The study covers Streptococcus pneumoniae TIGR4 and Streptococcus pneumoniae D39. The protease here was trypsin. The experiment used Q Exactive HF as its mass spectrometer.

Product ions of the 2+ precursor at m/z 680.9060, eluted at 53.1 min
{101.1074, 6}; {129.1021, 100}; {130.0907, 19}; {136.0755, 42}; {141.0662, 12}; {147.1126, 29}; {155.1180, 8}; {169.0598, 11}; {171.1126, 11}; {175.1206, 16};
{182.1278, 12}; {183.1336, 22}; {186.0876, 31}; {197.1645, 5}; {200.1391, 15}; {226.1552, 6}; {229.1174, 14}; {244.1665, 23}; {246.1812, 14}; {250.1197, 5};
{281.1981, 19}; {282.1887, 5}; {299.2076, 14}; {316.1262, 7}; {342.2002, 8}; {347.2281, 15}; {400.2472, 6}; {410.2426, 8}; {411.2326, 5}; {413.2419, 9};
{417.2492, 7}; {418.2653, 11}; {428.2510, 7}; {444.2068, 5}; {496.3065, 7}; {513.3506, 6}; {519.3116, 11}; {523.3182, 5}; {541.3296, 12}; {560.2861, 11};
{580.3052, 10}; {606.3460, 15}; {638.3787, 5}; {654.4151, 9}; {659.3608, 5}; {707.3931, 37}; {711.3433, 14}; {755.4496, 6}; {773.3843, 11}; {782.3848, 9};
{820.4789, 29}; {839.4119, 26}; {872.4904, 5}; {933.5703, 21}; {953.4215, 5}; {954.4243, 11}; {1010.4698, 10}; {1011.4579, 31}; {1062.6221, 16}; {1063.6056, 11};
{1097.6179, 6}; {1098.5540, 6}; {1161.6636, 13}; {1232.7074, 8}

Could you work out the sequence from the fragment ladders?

Precursor record: m/z 680.9060 | charge 2+ | neutral mass 1359.797 Da.

The y ladder begins at 19.018 (water plus a proton) and is read from the C-terminus:
y1 147.1126: +128.0948 = K
y2 246.1812: +99.0686 = V
y3 347.2281: +101.0469 = T
y4 418.2653: +71.0372 = A
y5 519.3116: +101.0463 = T
y6 606.3460: +87.0344 = S
y7 707.3931: +101.0471 = T
y8 820.4789: +113.0858 = L/I
y9 933.5703: +113.0914 = L/I
y11 1161.6636: +228.0933 = a gap that fits D + L/I, or E + V, or M + P, or N + N (order open)
y12 1232.7074: +71.0438 = A
From: last y ion; to: whole peptide (MH+); difference: 128.10 = K

b ions read from the N-terminal end; the starting point is a proton (1.007):
b2 200.1391: +199.1318 = a gap that fits A + K (order open)
b3 299.2076: +99.0685 = V
b4 428.2510: +129.0434 = E
b5 541.3296: +113.0786 = L/I
b6 654.4151: +113.0855 = L/I

Match: KAVELITSTATVK, calculated mass 1359.797 Da. Telling L from I takes more than these masses.

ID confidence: very high
Peak labels: y1 147.1126 | y2 246.1812 | y3 347.2281 | y4 418.2653 | y5 519.3116 | y6 606.3460 | y7 707.3931 | y8 820.4789 | y9 933.5703 | y11 1161.6636 | y12 1232.7074 | b2 200.1391 | b3 299.2076 | b4 428.2510 | b5 541.3296 | b6 654.4151 | y1-H2O 129.1021 | b2-H2O 182.1278 | b3-H2O 281.1981 | b4-H2O 410.2426 | b5-H2O 523.3182 | b8-NH3(2+) 413.2419 | b11-H2O 1097.6179 | a1 101.1074 | int(VEL) 342.2002
Likely also present: ANYGNGAMYIER, 2+, precursor 679.81. Ions: y1 175.1206 | b2 186.0876 | y4 580.3052 | y5 711.3433 | y6 782.3848 | y7 839.4119 | y9 1010.4698